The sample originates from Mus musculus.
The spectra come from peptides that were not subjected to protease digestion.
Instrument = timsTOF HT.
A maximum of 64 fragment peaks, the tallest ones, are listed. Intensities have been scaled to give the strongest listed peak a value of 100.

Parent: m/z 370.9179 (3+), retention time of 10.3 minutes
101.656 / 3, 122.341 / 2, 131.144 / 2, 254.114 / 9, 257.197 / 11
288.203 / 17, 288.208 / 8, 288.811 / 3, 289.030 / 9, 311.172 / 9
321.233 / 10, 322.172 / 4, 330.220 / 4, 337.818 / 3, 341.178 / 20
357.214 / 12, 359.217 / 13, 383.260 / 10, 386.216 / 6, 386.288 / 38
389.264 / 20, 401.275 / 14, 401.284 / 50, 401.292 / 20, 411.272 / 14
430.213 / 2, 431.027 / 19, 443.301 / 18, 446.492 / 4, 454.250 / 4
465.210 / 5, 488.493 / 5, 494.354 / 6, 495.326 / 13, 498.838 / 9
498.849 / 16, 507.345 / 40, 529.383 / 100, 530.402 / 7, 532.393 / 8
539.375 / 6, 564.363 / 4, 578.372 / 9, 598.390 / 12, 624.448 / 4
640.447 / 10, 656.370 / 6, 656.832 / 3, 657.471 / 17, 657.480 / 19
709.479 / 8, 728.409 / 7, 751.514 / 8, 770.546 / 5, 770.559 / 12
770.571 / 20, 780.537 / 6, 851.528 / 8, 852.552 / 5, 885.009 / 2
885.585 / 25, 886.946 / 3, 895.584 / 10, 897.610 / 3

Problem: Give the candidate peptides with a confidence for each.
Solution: PKDLKKLLR - almost certain, 99%

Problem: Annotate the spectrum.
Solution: {"288.203": "y2", "401.284": "y3", "529.383": "y4", "657.480": "y5", "770.559": "y6", "885.585": "y7", "443.301": "y7++", "507.345": "y8++", "341.178": "b3", "640.447": "y5-NH3", "498.838": "y8-NH3++", "257.197": "int. KK", "357.214": "int. KDL"}